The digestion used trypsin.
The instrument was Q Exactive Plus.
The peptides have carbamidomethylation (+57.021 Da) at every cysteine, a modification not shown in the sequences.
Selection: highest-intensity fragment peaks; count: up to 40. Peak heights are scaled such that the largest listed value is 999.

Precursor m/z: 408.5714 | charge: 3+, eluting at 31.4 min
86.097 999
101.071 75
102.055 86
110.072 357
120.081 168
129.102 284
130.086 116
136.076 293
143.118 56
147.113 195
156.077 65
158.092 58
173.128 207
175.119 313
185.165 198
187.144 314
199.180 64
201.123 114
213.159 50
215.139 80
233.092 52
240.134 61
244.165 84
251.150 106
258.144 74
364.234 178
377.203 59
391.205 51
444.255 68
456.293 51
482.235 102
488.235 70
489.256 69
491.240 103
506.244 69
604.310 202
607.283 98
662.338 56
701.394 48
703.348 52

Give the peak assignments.
y1 +K (147.113), y3 +TE (377.203), y4 +E (506.244), y6 +GV (662.338), b3 +LIH (364.234), y1-H2O (129.102), y1-NH3 (130.086), y2-H2O (258.144), y4-H2O (488.235), a2 (199.180), Imm-L/I (86.097), Imm-E (102.055), Imm-H (110.072)

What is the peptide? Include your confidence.
#1 LIHVVGVETEK [firm]

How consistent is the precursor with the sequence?
We calculate m/z 408.5713, so the error is +0.2 ppm.